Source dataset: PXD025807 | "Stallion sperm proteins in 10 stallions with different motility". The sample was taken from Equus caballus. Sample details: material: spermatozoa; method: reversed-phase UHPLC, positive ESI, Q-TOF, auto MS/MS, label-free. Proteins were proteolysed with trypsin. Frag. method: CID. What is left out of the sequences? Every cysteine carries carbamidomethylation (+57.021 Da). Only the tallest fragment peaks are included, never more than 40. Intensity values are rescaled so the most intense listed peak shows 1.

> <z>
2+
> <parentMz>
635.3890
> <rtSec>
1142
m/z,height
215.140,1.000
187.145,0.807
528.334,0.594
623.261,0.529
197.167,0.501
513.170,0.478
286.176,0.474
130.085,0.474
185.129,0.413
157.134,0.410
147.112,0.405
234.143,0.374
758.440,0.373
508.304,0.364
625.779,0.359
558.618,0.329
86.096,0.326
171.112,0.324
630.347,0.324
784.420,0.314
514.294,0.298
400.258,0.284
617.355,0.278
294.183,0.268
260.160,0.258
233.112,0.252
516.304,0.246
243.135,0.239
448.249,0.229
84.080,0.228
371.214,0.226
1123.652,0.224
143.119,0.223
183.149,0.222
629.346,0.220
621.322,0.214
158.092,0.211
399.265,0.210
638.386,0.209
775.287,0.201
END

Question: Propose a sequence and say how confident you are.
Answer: TLALIKPDAISK
How sure: 90%
Other candidates: none found

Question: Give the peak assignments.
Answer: y1 147.112, y2 234.143, y6 630.347, y7 758.440, y10(2+) 528.334, b2 215.140, b3 286.176, b4 399.265, b11 1123.652, y1-NH3 130.085, y4-H2O 400.258, y7-NH3(2+) 371.214, a2 187.145, int LA-CO 157.134, int LA 185.129, imm. K-NH3 84.080, imm. L/I 86.096